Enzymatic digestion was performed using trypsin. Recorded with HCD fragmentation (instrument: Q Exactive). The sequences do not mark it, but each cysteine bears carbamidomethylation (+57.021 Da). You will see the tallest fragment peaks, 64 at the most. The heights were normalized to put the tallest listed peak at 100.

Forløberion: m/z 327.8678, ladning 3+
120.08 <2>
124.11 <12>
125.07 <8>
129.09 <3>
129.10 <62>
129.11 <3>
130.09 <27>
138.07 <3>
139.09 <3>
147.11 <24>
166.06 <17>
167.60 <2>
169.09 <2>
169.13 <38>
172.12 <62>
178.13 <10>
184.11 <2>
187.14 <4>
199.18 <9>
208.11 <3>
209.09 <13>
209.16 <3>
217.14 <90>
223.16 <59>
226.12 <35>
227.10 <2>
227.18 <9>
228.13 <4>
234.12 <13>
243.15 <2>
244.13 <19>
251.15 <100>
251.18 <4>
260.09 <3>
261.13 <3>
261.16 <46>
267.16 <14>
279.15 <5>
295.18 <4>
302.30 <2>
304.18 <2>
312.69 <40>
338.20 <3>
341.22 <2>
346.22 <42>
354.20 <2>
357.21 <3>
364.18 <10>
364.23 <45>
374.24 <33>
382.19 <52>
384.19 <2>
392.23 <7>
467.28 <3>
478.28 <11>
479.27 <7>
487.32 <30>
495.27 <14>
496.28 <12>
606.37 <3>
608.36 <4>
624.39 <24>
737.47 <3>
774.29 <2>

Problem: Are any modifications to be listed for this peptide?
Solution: Modifications to report: none.

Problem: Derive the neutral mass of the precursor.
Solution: The neutral mass is 980.582 Da, from (m/z − 1.00728) × 3.

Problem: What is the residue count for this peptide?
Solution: Residue count: 8.

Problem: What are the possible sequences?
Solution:
1. IMIHLINK (confident)

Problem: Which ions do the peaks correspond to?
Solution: 129.10 y1-H2O; 130.09 y1-NH3; 147.11 y1; 217.14 a2; 243.15 y2-H2O; 244.13 y2-NH3; 261.16 y2; 304.18 y5-NH3++; 312.69 y5++; 341.22 int(LIN); 357.21 y3-NH3; 364.23 int(IHL); 374.24 y3; 382.19 int(MIH); 467.28 a4; 478.28 int(HLIN); 487.32 y4; 495.27 b4; 608.36 b5; 624.39 y5; 737.47 y6